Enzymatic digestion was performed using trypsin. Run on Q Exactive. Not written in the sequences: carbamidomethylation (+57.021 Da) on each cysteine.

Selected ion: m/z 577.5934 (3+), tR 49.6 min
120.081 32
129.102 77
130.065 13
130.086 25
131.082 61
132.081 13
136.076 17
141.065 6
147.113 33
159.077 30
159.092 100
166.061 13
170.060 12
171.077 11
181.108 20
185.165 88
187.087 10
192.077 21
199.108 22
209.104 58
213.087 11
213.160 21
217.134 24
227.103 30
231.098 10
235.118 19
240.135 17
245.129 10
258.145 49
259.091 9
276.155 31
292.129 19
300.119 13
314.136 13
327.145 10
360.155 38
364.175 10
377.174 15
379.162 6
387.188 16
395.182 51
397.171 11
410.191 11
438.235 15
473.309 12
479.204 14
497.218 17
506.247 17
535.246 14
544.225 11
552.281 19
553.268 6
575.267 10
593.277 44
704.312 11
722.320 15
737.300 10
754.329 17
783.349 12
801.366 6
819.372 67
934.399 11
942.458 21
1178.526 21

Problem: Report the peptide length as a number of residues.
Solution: Number of residues: 15.

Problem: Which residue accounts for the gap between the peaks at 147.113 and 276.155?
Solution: Gap 129.042: glutamate (E), residue mass 129.043.

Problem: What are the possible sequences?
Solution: GTWAHPFDPQ[+0.9840]STEEK
Match confidence: very high
Close rivals: none

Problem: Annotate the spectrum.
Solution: y1 147.113, y2 276.155, y4 506.247, y5 593.277, y6 722.320, y7 819.372, y7(2+) 410.191, y8 934.399, y10 1178.526, b2 159.077, y1-18 129.102, y1-17 130.086, y2-18 258.145, y3-18 387.188, y5-18 575.267, y6-18 704.312, y7-18 801.366, b2-18 141.065, b3-18 327.145, b5-18 535.246, a2 131.082, internal-AH-28 181.108, internal-PQ[+0.9840]-28 199.108, internal-AH 209.104, internal-DP 213.087, internal-PF-28 217.134, internal-PQ[+0.9840] 227.103, internal-TE 231.098, internal-HP 235.118, internal-PF 245.129, internal-EE 259.091, internal-PQ[+0.9840]S 314.136, internal-PFD 360.155, internal-WAH 395.182, internal-PQ[+0.9840]STE 544.225, imm(F) 120.081, imm(W) 159.092

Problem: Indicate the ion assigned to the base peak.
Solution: Ion imm(W) is the peak at m/z 159.092: the immonium ion of tryptophan.